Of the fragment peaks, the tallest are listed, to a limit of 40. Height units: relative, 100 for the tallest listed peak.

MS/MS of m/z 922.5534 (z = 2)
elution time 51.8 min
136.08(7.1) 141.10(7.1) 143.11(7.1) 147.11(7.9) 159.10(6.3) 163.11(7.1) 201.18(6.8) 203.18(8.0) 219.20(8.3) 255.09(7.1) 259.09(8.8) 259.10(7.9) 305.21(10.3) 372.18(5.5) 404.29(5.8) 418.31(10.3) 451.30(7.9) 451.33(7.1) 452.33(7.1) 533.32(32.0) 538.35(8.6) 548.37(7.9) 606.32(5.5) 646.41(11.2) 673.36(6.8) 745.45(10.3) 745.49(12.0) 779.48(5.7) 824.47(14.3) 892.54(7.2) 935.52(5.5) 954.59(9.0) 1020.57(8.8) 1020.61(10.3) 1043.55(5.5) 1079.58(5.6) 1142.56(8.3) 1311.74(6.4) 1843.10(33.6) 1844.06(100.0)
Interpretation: [+304.2054]-LDLVFQPFEK[+304.2054]
Estimated confidence: secure
Other candidates: n/a
Calculated mass: 1843.0705 Da; Explained intensity: 24%; Cleavages seen: 5 of 9; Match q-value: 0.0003; Residues the ladder does not order: L1-D2, P7-K10
Peak annotations: tag ion (305.21); b2 (533.32); b3 (646.41); b4 (745.49); y4 (824.47); b5 (892.54); y5-NH3 (935.52); b6 (1020.61); y8 (1311.74)

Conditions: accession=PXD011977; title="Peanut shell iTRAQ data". The sample was prepared from Arachis hypogaea. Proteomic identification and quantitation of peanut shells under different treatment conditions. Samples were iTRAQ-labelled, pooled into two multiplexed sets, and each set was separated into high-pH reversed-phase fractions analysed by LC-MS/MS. Sample details: run type: fraction series; material: shell; extract: high-pH reversed-phase peptide fraction; itraq channels: mixed treatment conditions. Proteolysis was carried out with trypsin. Spectra were acquired on TripleTOF 5600.